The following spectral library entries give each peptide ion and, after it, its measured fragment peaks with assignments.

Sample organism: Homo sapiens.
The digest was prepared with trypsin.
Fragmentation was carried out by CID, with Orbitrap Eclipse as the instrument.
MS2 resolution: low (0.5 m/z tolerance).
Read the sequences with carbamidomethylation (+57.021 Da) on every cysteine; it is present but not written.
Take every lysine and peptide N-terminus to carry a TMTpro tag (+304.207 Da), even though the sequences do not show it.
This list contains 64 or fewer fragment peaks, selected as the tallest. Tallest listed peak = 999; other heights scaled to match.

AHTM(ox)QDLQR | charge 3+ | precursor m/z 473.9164
#1 175.11 | 36 [y(1)]
#2 243.29 | 21
#3 257.15 | 34
#4 259.11 | 21
#5 265.70 | 20
#6 284.74 | 31
#7 285.80 | 20
#8 298.70 | 37
#9 307.63 | 65
#10 328.27 | 33
#11 372.18 | 58
#12 376.26 | 63 [b(1)]
#13 381.22 | 61 [b(4)^2]
#14 389.64 | 20
#15 400.14 | 20
#16 403.81 | 34 [y(6)^2]
#17 413.49 | 42
#18 416.23 | 154 [y(3)]
#19 417.28 | 22 [y(3) M+1]
#20 422.44 | 32
#21 436.27 | 23
#22 437.86 | 36
#23 440.81 | 33
#24 441.80 | 24
#25 445.41 | 82 [b(5)^2]
#26 446.70 | 745
#27 452.63 | 999
#28 453.52 | 322
#29 454.23 | 229 [y(7)^2]
#30 455.11 | 21
#31 456.26 | 39
#32 457.28 | 38
#33 458.46 | 33
#34 459.56 | 22
#35 461.69 | 73
#36 462.34 | 100
#37 463.28 | 30
#38 464.80 | 46
#39 467.97 | 463 [prec-18^3]
#40 485.31 | 24 [a(2)]
#41 492.38 | 21
#42 493.82 | 91 [b(6)-18^2]
#43 502.78 | 229 [b(6)^2]
#44 513.32 | 192 [b(2)]
#45 514.26 | 35 [b(2) M+1]
#46 531.22 | 47 [y(4)]
#47 559.34 | 61 [b(7)^2]
#48 583.87 | 24
#49 601.19 | 33
#50 614.37 | 36 [b(3)]
#51 619.43 | 80
#52 620.34 | 22
#53 621.43 | 23
#54 623.43 | 61 [b(8)^2]
#55 624.26 | 27
#56 629.97 | 63
#57 630.97 | 41
#58 632.03 | 65
#59 633.06 | 103
#60 659.33 | 152 [y(5)]
#61 660.35 | 32 [y(5) M+1]
#62 742.29 | 25
#63 806.37 | 51 [y(6)]
#64 907.41 | 23 [y(7)]
P(correct): 99%